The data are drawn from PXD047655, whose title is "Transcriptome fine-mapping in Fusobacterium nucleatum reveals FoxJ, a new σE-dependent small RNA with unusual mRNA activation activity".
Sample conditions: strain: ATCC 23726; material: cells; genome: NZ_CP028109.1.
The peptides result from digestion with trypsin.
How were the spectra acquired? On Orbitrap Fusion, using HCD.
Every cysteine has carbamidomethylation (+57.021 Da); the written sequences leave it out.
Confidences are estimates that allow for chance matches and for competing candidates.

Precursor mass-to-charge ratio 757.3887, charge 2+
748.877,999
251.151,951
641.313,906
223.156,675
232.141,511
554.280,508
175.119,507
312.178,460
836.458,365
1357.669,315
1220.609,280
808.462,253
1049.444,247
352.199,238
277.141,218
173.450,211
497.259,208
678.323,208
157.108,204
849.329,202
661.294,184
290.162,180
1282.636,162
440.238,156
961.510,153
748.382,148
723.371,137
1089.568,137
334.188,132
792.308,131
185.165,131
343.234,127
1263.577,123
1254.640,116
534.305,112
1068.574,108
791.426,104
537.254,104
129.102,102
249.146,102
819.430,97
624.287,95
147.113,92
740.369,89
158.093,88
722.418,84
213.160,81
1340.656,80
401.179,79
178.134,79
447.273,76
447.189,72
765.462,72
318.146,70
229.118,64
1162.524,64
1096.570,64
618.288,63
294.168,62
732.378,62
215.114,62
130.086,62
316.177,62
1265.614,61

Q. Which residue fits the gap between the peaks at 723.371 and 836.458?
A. The peaks are 113.087 apart, matching leucine or isoleucine (L/I) with residue mass 113.084.

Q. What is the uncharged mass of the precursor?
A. Taking the proton mass 1.00728 off the m/z and then multiplying by 2 gives 1512.763 Da.

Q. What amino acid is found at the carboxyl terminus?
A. Arginine, R.

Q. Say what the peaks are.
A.
175.119 → y1
232.141 → y2
678.323 → y6
961.510 → y9
1089.568 → y10
1220.609 → y11
1357.669 → y12
294.168 → b2
723.371 → b6
836.458 → b7
1096.570 → b9
1282.636 → b11
157.108 → y1-H2O
158.093 → y1-NH3
215.114 → y2-NH3
401.179 → y4-NH3
661.294 → y6-NH3
277.141 → b2-NH3
819.430 → b7-NH3
1265.614 → b11-NH3
808.462 → a7
1068.574 → a9
1254.640 → a11
748.382 → precursor-H2O 2+
748.877 → precursor-NH3 2+
318.146 → int PYG
447.189 → int PYGE

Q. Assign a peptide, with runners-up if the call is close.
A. RHMQGLLPYGEGR
Confidence: secure, 99%